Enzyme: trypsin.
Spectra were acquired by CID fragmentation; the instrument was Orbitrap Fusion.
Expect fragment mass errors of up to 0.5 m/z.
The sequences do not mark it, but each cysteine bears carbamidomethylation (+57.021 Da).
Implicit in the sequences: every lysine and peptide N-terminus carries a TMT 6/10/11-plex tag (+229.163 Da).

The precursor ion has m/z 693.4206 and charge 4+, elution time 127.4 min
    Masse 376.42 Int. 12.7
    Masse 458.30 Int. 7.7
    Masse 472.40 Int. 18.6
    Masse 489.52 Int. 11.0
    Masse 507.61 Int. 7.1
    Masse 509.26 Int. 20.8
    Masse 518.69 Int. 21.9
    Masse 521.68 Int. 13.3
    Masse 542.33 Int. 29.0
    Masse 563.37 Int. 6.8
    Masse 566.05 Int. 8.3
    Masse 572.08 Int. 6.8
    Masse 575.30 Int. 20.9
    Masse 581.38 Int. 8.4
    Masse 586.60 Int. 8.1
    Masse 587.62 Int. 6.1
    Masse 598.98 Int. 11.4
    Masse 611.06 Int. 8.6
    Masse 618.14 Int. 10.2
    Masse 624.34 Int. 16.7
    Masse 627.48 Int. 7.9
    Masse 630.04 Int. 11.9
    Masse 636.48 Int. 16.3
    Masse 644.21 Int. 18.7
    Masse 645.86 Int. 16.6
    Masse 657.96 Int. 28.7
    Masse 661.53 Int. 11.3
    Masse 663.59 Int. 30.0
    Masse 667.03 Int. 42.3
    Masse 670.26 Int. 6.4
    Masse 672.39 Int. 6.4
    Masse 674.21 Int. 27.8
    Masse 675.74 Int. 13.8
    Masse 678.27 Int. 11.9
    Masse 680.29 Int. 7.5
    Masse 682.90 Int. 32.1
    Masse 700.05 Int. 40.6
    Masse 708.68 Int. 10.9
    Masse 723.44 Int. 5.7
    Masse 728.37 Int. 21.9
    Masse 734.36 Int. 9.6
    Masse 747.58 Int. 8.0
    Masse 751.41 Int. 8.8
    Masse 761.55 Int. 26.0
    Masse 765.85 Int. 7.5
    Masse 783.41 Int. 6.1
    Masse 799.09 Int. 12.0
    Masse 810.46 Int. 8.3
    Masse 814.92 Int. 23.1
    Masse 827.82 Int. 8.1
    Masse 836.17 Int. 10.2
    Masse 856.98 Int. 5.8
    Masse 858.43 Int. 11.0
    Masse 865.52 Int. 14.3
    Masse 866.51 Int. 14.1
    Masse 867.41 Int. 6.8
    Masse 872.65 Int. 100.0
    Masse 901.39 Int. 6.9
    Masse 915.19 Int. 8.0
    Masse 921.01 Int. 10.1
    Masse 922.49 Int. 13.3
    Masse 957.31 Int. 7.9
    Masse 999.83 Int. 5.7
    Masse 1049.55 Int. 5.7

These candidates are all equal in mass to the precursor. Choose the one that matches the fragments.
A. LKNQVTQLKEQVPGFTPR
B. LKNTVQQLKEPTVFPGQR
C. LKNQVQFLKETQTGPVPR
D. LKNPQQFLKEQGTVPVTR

The answer is A. How many b and y ions does each candidate match? 16 for A, 14 for B, 8 for C and 10 for D.

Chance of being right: 90%
Annotation: b11+++ (667.03), b12+++ (700.05), y6 (674.21), y12++ (814.92), y13++ (865.52), y11++ or b14+++ (751.41), y14++ (915.19), y8 (901.39), a2 (672.39), b11++ (999.83)